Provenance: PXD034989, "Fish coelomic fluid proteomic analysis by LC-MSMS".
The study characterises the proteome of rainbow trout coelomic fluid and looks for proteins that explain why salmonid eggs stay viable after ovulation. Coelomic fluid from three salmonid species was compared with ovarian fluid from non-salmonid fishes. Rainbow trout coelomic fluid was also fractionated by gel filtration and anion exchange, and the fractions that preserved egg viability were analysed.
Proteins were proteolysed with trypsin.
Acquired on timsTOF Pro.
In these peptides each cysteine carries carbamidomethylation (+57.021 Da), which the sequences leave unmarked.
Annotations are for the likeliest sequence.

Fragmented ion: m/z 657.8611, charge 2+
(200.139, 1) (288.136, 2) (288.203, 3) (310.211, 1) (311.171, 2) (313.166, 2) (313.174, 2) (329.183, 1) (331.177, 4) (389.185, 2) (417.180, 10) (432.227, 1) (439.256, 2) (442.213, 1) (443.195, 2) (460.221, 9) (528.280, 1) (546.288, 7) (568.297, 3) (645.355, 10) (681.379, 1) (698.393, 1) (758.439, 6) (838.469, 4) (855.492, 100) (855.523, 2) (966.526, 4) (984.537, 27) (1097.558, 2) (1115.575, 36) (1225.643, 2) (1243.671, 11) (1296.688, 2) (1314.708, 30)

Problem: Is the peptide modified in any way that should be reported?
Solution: None to report.

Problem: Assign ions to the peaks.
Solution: 855.492 is y7, 1115.575 is y9, 1314.708 is parent, 984.537 is y8, 1243.671 is y10, 645.355 is y5, 460.221 is b4, 546.288 is y4, 758.439 is y6, 331.177 is b3, 838.469 is y7-NH3, 966.526 is y8-H2O, 288.203 is y2, 568.297 is internal-PIVEE, 389.185 is internal-KME, 313.166 is b3-H2O, 439.256 is internal-EPIV, 1097.558 is y9-H2O, 443.195 is b4-NH3, 432.227 is a4, 528.280 is y4-H2O, 310.211 is internal-PIV, 681.379 is internal-PIVEEL, 200.139 is b2, 442.213 is b4-H2O

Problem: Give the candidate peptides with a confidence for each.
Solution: AKMEPIVEELR
Posterior probability: 99%
Alternatives: none

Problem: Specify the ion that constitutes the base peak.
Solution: The ion y7 accounts for m/z 855.492: the last 7 residues (PIVEELR), charge 1+.